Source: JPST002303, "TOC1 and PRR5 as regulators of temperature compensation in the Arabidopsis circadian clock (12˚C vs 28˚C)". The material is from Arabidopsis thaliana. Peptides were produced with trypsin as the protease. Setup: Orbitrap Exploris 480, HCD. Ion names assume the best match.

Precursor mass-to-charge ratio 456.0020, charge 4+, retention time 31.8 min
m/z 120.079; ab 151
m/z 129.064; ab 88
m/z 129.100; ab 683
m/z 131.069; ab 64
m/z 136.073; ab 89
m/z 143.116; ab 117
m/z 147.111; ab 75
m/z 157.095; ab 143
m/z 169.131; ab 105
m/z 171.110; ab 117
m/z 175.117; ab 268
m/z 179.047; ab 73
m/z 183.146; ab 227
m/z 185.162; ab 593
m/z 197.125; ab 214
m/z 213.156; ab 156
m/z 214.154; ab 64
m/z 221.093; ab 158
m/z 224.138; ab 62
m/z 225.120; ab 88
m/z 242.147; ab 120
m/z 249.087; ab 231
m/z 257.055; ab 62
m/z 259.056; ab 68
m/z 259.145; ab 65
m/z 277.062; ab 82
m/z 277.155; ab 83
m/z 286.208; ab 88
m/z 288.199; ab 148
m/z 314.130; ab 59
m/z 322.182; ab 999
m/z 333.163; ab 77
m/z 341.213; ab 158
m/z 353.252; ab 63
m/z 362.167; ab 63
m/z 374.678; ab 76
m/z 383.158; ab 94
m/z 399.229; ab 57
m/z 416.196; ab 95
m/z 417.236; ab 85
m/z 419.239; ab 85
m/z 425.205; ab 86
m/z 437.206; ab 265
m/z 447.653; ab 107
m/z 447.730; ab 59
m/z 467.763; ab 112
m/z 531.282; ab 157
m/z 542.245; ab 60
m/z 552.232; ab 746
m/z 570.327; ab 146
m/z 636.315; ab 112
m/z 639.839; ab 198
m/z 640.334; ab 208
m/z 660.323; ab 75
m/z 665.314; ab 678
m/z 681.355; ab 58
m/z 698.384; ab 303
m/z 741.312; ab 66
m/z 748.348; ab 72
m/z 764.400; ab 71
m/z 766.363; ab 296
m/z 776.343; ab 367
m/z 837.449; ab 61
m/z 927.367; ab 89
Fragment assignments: 175.117 y1 | 288.199 y2 | 417.236 y3 | 531.282 y4 | 660.323 y5 | 171.110 b2 | 419.239 b8^2 | 467.763 b9^2 | 399.229 y3-H2O | 143.116 a2
First choice: VAKPKPESPINENEIR (0.90)
Formula: C79H133N23O26
Bonds covered: 8 of 15
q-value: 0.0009
Residues the ladder does not order: V1-A2, K3-S8, I10-N11